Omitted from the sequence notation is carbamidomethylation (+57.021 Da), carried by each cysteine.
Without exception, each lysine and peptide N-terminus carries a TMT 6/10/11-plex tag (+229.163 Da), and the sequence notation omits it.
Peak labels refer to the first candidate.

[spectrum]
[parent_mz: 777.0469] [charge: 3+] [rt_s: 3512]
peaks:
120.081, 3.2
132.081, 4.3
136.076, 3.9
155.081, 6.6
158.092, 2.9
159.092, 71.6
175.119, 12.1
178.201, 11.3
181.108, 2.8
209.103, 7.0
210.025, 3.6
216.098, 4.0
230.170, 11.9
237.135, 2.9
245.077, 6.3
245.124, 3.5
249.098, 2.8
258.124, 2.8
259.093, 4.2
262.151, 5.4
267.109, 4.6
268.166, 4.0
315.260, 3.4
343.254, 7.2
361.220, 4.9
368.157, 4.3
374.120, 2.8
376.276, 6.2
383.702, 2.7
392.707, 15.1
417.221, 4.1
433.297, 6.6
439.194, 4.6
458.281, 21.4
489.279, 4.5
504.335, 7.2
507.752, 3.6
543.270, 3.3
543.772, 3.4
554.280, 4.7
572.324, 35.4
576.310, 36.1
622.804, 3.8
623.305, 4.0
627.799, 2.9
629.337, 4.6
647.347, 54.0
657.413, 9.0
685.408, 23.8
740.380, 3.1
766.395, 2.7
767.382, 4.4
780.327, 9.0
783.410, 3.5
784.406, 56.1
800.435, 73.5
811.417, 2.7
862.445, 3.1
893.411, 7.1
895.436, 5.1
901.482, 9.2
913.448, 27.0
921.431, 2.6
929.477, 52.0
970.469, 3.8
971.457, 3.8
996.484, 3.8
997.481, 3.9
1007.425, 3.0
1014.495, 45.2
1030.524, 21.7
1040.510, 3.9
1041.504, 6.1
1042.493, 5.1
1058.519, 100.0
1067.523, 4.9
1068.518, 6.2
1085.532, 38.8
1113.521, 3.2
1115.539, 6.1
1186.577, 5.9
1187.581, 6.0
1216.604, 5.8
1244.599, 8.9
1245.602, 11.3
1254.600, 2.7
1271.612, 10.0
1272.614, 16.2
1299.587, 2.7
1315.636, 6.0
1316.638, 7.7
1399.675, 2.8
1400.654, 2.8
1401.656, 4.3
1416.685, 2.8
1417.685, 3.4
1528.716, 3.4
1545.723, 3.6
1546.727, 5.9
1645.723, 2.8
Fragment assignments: 158.092: y1-NH3, 159.092: Imm-W, 175.119: y1, 181.108: int(HA-CO), 209.103: int(HA), 216.098: int(SQ), 230.170: intact tag, 245.077: int(DE), 245.124: y2-NH3, 249.098: int(EH-H2O), 258.124: int(WA), 259.093: int(EE), 262.151: y2, 267.109: int(EH), 315.260: a1, 343.254: b1, 361.220: y3, 368.157: int(TEH), 374.120: int(DEE), 383.702: y7-H2O++, 392.707: y7++, 439.194: int(ATEH), 458.281: b2, 489.279: y4, 507.752: y9++, 543.270: y10++, 543.772: y10++ isotope, 572.324: b3, 576.310: y5, 627.799: y11-NH3++, 629.337: y6-H2O, 647.347: y6, 657.413: a4, 685.408: b4, 766.395: y7-H2O, 767.382: y7-NH3, 783.410: b5-NH3, 784.406: y7, 800.435: b5, 895.436: y8-H2O, 901.482: a6, 913.448: y8, 929.477: b6, 996.484: y9-H2O, 997.481: y9-H2O isotope, 1014.495: y9, 1030.524: a7, 1040.510: b7-H2O, 1058.519: b7, 1067.523: y10-H2O, 1068.518: y10-H2O isotope, 1085.532: y10, 1216.604: a8, 1244.599: b8, 1245.602: b8 isotope, 1271.612: y11, 1315.636: b9, 1316.638: b9 isotope, 1400.654: y12, 1401.656: y12 isotope, 1416.685: b10, 1417.685: b10 isotope, 1545.723: b11, 1546.727: b11 isotope
Likeliest peptide: LDNLDEEWATEHASQVSR, probability 99%
Mods: only the fixed ones
Formula: C96[13C]4H154N27[15N]O36
Theoretical neutral mass: 2328.1185 Da
Precursor mass error: +0.2 ppm
Intensity explained: 84%
Cleavages seen: 17 of 17
Species: Mus musculus
Precursor neutral mass: 2328.119 Da
Order not fixed by the main ion series: none

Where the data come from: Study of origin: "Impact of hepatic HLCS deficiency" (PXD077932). The biological source of the sample is Mus musculus. Sample conditions: run type: fraction series; material: liver; genotype: Hlcs floxed; time: 24 h fasted; tmt mix: eGFP-injected control and iCre-injected Hlcs liver knockout; fraction: 21. The proteins had been digested by trypsin. Setup: Orbitrap Fusion Lumos, HCD.